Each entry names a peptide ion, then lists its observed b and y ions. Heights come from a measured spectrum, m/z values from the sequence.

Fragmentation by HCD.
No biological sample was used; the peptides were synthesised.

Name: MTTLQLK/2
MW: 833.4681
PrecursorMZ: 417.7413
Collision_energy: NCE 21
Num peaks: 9
147.113 3 y1
233.095 32 b2
260.197 4 y2
301.697 2 y5++
352.221 2 y6++
388.255 5 y3
501.340 12 y4
602.387 100 y5
703.435 88 y6

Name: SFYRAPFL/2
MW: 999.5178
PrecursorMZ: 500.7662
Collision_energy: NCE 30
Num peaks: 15
132.102 25 y1
235.108 17 b2
277.640 2 b4++
279.170 4 y2
313.158 12 b5++
361.685 21 b6++
376.223 7 y3
447.260 4 y4
554.272 11 b4
603.361 12 y5
625.309 30 b5
722.362 2 b6
766.425 100 y6
869.430 39 b7
913.493 2 y7

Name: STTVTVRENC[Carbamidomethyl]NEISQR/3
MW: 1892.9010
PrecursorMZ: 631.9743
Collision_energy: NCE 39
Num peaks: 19
175.119 51 y1
189.087 25 b2
290.135 3 b3
303.178 11 y2
390.210 40 y3
503.294 43 y4
631.793 20 b11++
632.336 39 y5
653.302 10 y10++
702.836 20 y11++
746.379 14 y6
753.360 100 y12++
802.894 48 y13++
853.418 53 y14++
903.942 2 y15++
906.410 9 y7
1020.453 14 y8
1149.495 15 y9
1504.706 1 b13

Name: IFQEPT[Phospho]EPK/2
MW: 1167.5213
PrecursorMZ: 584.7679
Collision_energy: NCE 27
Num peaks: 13
147.113 9 y1
244.166 53 y2
261.160 100 b2
326.141 17 y5++
373.208 7 y3
389.218 50 b3
454.692 27 y7++
518.261 22 b4
528.226 43 y8++
651.275 50 y5
780.318 35 y6
908.376 32 y7
1055.444 36 y8

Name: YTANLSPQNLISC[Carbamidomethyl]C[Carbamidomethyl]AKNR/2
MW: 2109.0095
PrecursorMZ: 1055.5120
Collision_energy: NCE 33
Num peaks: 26
175.119 10 y1
265.118 19 b2
289.162 14 y2
336.155 3 b3
417.257 9 y3
450.198 23 b4
488.294 8 y4
563.282 20 b5
648.325 12 y5
650.314 13 b6
682.332 2 y11++
730.858 46 y12++
774.375 14 y13++
808.355 17 y6
830.917 3 y14++
887.938 6 y15++
895.387 68 y7
923.457 7 y16++
1008.471 40 y8
1102.553 2 b10
1121.555 15 y9
1235.598 20 y10
1363.657 7 y11
1460.710 100 y12
1462.699 24 b13
1547.742 36 y13

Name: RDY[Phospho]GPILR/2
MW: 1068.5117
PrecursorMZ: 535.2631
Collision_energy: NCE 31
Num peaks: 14
175.119 100 y1
272.135 24 b2
288.203 33 y2
335.123 6 b5++
391.665 2 b6++
498.340 8 y4
515.165 5 b3
555.361 12 y5
572.186 31 b4
669.239 2 b5
782.323 81 b6
798.391 27 y6
895.407 60 b7
913.418 28 y7

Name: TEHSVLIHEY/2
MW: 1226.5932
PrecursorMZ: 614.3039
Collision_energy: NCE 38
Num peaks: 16
182.081 46 y1
231.098 7 b2
311.124 3 y2
368.156 40 b3
448.183 100 y3
455.188 26 b4
459.246 6 b8++
499.259 17 y8++
554.257 29 b5
561.267 12 y4
667.341 66 b6
674.351 9 y5
773.419 9 y6
780.425 24 b7
860.451 15 y7
997.510 7 y8

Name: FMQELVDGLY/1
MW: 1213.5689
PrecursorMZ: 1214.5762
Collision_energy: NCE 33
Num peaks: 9
182.081 5 y1
279.116 37 b2
295.165 3 y2
407.175 82 b3
536.217 100 b4
649.301 36 b5
748.370 8 b6
863.397 2 b7
920.418 5 b8